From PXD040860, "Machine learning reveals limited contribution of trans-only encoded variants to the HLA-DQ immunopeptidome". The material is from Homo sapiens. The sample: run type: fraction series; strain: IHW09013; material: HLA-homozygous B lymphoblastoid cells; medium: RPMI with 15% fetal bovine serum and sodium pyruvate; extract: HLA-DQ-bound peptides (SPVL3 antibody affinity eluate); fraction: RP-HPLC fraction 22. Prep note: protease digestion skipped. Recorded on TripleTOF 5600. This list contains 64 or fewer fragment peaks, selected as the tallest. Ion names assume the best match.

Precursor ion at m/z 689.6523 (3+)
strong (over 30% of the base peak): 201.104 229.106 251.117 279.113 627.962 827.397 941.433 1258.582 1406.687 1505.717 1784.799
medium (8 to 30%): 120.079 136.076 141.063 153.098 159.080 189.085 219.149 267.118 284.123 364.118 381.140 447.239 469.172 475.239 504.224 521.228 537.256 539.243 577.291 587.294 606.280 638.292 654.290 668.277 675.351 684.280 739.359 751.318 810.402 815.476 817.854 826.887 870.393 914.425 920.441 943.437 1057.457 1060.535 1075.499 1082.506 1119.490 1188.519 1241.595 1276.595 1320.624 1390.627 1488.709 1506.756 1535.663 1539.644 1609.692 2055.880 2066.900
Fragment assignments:
ion	m/z
imm F	120.08
imm Y	136.08
a2	159.08
b3	284.12
int(PMFV)	475.24
int(KYDN)	521.23
int(PMFVM)	606.28
y11^2	638.29
y6	739.36
b14^2	810.40
y14-18^2	817.85
y14^2	826.89
y9	1119.49
y11-17	1258.58
y12	1406.69
y13-17	1488.71
y13	1505.72
precursor	2066.90
ID: DAPMFVMGVNHEKYDNSL (strong)
PTMs: none | Chemical formula: C90H135N23O29S2 | Monoisotopic mass: 2065.9237 Da | Intensity explained: 26% | Observed mass: 2065.935 Da | Residues the ladder does not order: D1-P3, G8-V9, N10-E12, K13-Y14, D15-L18